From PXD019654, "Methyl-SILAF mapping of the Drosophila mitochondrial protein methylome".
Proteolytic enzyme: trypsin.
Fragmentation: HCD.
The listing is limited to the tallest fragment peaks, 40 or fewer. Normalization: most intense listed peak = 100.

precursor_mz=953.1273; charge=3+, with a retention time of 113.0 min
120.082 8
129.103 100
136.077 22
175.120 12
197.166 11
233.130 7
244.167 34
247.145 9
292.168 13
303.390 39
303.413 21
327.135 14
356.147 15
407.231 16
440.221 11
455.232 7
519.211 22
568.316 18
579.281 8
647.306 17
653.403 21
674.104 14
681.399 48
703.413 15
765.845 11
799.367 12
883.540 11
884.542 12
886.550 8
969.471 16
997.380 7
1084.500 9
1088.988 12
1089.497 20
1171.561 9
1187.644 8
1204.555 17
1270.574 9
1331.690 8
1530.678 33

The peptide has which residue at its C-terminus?
Lysine, written K.

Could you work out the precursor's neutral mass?
A neutral mass of 2856.360 Da follows from (m/z − 1.00728) × 3.

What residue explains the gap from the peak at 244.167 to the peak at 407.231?
A difference of 163.064 is observed; it matches tyrosine (Y), residue mass 163.063.

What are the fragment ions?
244.167 y2+ +PK, 407.231 y3+ +Y, 579.281 y5+ +GD, 799.367 y7+ +GY, 969.471 y9+ +GL, 1084.500 y10+ +D, 1270.574 y12+ +AD, 1530.678 y14+ +PY, 765.845 y14++, 1088.988 y19++, 292.168 b2+ +KY, 455.232 b3+ +Y, 568.316 b4+ +L, 681.399 b5+ +L, 129.103 y1-H2O+, 653.403 a5+, 356.147 int. PEE, 440.221 int. YYL, 519.211 int. PEEY, 647.306 int. PEEYK, 136.077 Y immonium, 1089.497 y19++ iso1

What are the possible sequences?
1) KYYLLPEEYKPYADDGLGYGDYPK - high

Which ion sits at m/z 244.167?
The ion y2+ accounts for m/z 244.167: the last 2 residues (PK), charge 1+.

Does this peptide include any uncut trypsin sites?
Yes: after K1 (1 in all).